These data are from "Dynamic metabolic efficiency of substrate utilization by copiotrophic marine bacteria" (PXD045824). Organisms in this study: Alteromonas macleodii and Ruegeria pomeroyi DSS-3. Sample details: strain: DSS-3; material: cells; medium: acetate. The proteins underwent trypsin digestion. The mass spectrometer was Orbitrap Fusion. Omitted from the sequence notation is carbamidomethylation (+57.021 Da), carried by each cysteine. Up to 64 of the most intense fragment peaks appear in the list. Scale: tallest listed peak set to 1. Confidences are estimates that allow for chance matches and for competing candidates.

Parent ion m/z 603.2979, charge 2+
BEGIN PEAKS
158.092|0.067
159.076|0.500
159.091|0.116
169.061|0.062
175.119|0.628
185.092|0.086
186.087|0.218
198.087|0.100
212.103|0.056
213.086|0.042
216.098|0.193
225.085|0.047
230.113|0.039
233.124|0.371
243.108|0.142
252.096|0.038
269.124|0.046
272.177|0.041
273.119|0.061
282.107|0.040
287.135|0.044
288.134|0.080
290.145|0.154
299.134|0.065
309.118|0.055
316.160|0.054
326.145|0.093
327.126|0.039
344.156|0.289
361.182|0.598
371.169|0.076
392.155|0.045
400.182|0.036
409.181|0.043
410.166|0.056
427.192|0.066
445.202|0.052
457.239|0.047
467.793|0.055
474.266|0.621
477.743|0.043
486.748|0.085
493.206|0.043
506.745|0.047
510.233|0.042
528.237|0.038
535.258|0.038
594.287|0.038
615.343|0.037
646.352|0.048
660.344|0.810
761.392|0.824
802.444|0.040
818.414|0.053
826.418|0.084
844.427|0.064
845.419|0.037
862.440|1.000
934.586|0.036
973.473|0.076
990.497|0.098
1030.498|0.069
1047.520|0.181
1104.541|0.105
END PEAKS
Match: TGGQTTWIADR, 0.99
Modifications: none | Chemical formula: C51H80N16O18 | Precursor mass error: -2.0 ppm | Explained intensity: 82% | Cleavages seen: 10 of 10 | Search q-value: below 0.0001
Marked peaks:
y1-17: 158.092
b2: 159.076
imm W: 159.091
y1: 175.119
internal-GQ: 186.087
b3-18: 198.087
internal-QT-18: 212.103
b3: 216.098
internal-QT: 230.113
internal-GGQ: 243.108
internal-GQT-18: 269.124
y2-17: 273.119
internal-GQT: 287.135
internal-TW: 288.134
y2: 290.145
a4: 316.160
b4-18: 326.145
b4-17: 327.126
b4: 344.156
y3: 361.182
b5-18: 427.192
b5: 445.202
y4-17: 457.239
y4: 474.266
y8-18^2: 486.748
b6-18: 528.237
precursor-18^2: 594.287
y5: 660.344
y6: 761.392
y7-18: 844.427
b8: 845.419
y7: 862.440
y8-17: 973.473
y8: 990.497
y9-17: 1030.498
y9: 1047.520
y10: 1104.541